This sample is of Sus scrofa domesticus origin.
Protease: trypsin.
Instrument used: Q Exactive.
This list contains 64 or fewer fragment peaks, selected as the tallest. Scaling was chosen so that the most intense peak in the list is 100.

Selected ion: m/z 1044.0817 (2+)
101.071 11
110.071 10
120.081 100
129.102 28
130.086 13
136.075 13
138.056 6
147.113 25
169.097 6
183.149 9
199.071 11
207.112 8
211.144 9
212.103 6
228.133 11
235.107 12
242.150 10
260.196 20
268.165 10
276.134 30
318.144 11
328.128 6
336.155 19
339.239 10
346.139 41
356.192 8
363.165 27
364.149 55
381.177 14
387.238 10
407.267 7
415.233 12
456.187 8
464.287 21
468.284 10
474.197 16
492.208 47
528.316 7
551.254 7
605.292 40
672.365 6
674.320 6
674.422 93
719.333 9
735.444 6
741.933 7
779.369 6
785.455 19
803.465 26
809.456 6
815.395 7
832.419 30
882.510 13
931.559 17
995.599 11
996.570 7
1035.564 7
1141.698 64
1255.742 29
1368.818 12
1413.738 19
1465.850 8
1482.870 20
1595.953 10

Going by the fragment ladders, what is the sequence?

Precursor at m/z 1044.0817 and 2+, hence neutral mass 2086.149 Da.

The y ions, taken from the C-terminus, build up from water plus a proton (19.018):
y1 147.113: +128.095 = K
y2 260.196: +113.083 = L/I
y3 407.267: +147.071 = F
y4 464.287: +57.020 = G
y6 674.422: +210.135 = perhaps L/I + P (order unknown)
y7 803.465: +129.043 = E
y8 931.559: +128.094 = K
y10 1141.698: +210.139 = perhaps L/I + P (order unknown)
y11 1255.742: +114.044 = N
y12 1368.818: +113.076 = L/I
y13 1482.870: +114.052 = N
y14 1595.953: +113.083 = L/I
Mass difference, last y ion to MH+: 491.20 = an open gap

Take a proton (1.007) as the start and read the b series from the N-terminus:
b? 364.149: +363.142 = an open gap
b? 492.208: +128.059 = Q
b? 605.292: +113.084 = L/I
b? 719.333: +114.041 = N
b? 832.419: +113.086 = L/I
b? 1413.738: +581.319 = an open gap

Reading, N- to C-terminus: {363.142}QLNLN{210.139}KE{210.135}GFLK (unresolved stretches are given as masses). Read L as L or I.

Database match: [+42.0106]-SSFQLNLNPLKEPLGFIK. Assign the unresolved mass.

- [+42.0106]-SSF: calculated 363.143, observed 363.142
- PL: calculated 210.137, observed 210.139
- PL: calculated 210.137, observed 210.135
Its calculated mass is 2086.146 Da, and the precursor gives 2086.149.

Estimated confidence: 99%
Peak identities:
imm Q 101.071
imm F 120.081
y1-H2O 129.102
y1-NH3 130.086
y1 147.113
internal PL-CO 183.149
b2-H2O 199.071
internal SF-CO 207.112
internal PL 211.144
internal NP 212.103
internal LN 228.133
internal SF 235.107
internal QL 242.150
y2 260.196
internal PLG 268.165
internal FQ 276.134
a3 336.155
internal PLK 339.239
b3-H2O 346.139
internal QLN 356.192
internal SFQ 363.165
b3 364.149
y3 407.267
internal PLGF 415.233
y4 464.287
internal PLKE 468.284
b4-H2O 474.197
b4 492.208
internal PLGFI 528.316
b5 605.292
y6 674.422
b6 719.333
y13++ 741.933
y7-H2O 785.455
y7 803.465
b7-NH3 815.395
b7 832.419
y8 931.559
prec-NH3++ 1035.564
y10 1141.698
y11 1255.742
y12 1368.818
b12 1413.738
y13-NH3 1465.850
y13 1482.870
y14 1595.953